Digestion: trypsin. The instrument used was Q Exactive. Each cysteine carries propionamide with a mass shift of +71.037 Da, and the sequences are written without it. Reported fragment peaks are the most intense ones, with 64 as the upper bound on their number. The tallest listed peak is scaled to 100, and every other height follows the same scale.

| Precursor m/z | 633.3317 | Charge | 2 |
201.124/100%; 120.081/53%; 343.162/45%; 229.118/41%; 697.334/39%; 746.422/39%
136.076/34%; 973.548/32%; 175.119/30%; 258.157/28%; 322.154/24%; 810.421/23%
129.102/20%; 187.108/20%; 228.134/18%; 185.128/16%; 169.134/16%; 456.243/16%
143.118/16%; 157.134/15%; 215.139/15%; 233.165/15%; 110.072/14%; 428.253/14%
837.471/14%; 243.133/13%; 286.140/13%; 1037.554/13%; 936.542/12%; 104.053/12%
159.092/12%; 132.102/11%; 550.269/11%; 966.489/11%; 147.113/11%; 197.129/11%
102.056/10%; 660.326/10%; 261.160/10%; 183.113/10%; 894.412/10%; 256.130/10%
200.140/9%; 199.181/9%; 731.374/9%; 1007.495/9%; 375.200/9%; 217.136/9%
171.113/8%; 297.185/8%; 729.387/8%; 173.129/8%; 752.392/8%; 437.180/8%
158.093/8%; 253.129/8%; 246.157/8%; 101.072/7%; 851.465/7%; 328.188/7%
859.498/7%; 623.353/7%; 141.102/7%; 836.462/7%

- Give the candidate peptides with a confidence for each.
  DLGGLIFIDM(+15.99)R - very strong

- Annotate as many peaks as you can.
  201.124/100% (a2); 120.081/53% (Imm-F); 343.162/45% (b4); 229.118/41% (b2); 697.334/39% (y5); 746.422/39% (y6-CH4SO)
136.076/34% (unknown); 973.548/32% (y9-CH4SO); 175.119/30% (y1); 258.157/28% (y2-CH4SO); 322.154/24% (y2); 810.421/23% (y6)
129.102/20% (unknown); 187.108/20% (unknown); 228.134/18% (internal LGG); 185.128/16% (unknown); 169.134/16% (unknown); 456.243/16% (b5)
143.118/16% (internal LG-CO); 157.134/15% (unknown); 215.139/15% (unknown); 233.165/15% (internal IF-CO); 110.072/14% (unknown); 428.253/14% (a5)
837.471/14% (unknown); 243.133/13% (unknown); 286.140/13% (b3); 1037.554/13% (y9); 936.542/12% (unknown); 104.053/12% (Imm-M)
159.092/12% (unknown); 132.102/11% (unknown); 550.269/11% (y4); 966.489/11% (unknown); 147.113/11% (unknown); 197.129/11% (unknown)
102.056/10% (unknown); 660.326/10% (unknown); 261.160/10% (internal IF); 183.113/10% (unknown); 894.412/10% (unknown); 256.130/10% (unknown)
200.140/9% (unknown); 199.181/9% (unknown); 731.374/9% (unknown); 1007.495/9% (unknown); 375.200/9% (unknown); 217.136/9% (unknown)
171.113/8% (internal LG); 297.185/8% (unknown); 729.387/8% (unknown); 173.129/8% (unknown); 752.392/8% (unknown); 437.180/8% (y3)
158.093/8% (y1-NH3); 253.129/8% (unknown); 246.157/8% (unknown); 101.072/7% (unknown); 851.465/7% (unknown); 328.188/7% (unknown)
859.498/7% (unknown); 623.353/7% (unknown); 141.102/7% (unknown); 836.462/7% (unknown)

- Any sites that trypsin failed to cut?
  None were missed.